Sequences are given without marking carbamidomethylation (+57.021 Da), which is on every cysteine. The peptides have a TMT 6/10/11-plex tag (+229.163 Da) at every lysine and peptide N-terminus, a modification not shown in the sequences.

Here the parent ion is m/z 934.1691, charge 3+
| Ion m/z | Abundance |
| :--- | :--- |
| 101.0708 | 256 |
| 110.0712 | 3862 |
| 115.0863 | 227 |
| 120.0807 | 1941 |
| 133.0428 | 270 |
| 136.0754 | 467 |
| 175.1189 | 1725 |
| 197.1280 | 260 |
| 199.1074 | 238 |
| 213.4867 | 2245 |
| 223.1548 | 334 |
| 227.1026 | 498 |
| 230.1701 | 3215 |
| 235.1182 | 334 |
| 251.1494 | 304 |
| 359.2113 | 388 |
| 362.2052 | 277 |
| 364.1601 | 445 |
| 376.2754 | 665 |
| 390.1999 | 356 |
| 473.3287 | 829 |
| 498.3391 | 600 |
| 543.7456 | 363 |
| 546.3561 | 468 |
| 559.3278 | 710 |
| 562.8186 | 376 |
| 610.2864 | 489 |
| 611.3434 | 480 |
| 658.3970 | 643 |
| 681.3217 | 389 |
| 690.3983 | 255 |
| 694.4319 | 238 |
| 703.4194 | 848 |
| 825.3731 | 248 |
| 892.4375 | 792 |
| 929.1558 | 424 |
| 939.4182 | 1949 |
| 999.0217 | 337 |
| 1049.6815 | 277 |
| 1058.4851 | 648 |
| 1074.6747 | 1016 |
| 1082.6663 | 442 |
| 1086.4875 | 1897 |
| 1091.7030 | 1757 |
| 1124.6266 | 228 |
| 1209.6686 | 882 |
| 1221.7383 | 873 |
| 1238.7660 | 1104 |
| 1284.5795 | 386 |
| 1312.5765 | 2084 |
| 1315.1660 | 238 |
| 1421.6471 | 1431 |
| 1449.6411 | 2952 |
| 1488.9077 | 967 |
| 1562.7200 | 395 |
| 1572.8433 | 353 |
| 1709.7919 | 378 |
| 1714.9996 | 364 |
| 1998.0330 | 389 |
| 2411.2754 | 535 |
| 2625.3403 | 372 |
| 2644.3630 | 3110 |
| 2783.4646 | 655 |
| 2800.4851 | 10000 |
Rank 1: CGYAGSNFPEHIFPALVGRPIIR
Confidence: secure, 99%
Alternative assignments: none found
Modified residues: only the fixed ones
Monoisotopic mass: 2799.4846 Da
Mass error: +0.3 ppm
Intensity explained: 72%
Bonds covered: 12 of 22
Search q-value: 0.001
Residues whose order the peaks leave open: G2-Y3, G5-S6, P9-E10, P14-R19, P20-I22
Matched peaks: 110.0712: H immonium | 120.0807: F immonium | 133.0428: C(cam) immonium | 136.0754: Y immonium | 175.1189: y1 | 199.1074: int(PE-CO) | 223.1548: int(HI-CO) | 227.1026: int(PE) | 230.1701: whole tag | 251.1494: int(HI) | 362.2052: a1 | 364.1601: int(PEH) | 390.1999: b1 | 498.3391: y4 | 546.3561: y10++ | 610.2864: b3 | 681.3217: b4 | 694.4319: y6-NH3 | 825.3731: b6 | 939.4182: b7 | 1058.4851: a8 | 1074.6747: y10-NH3 | 1086.4875: b8 | 1091.7030: y10 | 1221.7383: y11-NH3 | 1238.7660: y11 | 1284.5795: a10 | 1312.5765: b10 | 1421.6471: a11 | 1449.6411: b11 | 1488.9077: y13 | 1562.7200: b12 | 1709.7919: b13 | 1714.9996: y15 | 2411.2754: y22 | 2800.4851: prec

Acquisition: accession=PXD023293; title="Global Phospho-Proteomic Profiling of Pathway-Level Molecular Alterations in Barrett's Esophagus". The sample comes from Homo sapiens. Conditions of this sample: material: esophageal biopsy; multiplexed: Barrett's esophagus, paired adjacent normal and non-Barrett's control biopsies. Protein digestion was performed with trypsin. Acquisition instrument: Q Exactive HF-X. Fragment peaks have been charge-reduced to 1+ wherever their charge could be determined.